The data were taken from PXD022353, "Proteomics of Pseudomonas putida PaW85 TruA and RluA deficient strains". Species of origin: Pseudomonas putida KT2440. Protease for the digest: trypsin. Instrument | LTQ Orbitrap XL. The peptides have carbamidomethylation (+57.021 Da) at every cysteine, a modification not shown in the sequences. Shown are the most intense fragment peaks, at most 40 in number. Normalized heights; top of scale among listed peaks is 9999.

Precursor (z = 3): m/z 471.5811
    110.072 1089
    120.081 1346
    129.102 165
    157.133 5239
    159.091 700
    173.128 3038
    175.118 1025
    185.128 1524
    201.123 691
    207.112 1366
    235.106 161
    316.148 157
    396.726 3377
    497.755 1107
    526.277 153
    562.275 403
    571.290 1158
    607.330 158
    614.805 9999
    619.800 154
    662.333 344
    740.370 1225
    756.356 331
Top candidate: ALSFSDLFNSRR
Confidence: 0.90
PTMs: none; Calculated monoisotopic mass: 1411.7208 Da; Share of listed intensity explained: 87%; Backbone bonds with an ion: 5 of 11; Protein: Methionyl-tRNA formyltransferase (fmt, Q88RR2); Precursor neutral mass: 1411.721 Da
Peak labels: 120.081 imm(F) | 157.133 a(2) | 173.128 internal LS-CO | 175.118 y(1) | 185.128 b(2) | 201.123 internal LS | 207.112 internal SF-CO | 235.106 internal SF | 316.148 internal SDL | 396.726 y(6)++ | 497.755 y(8)++ | 571.290 y(9)++ | 614.805 y(10)++ | 662.333 y(5)-NH3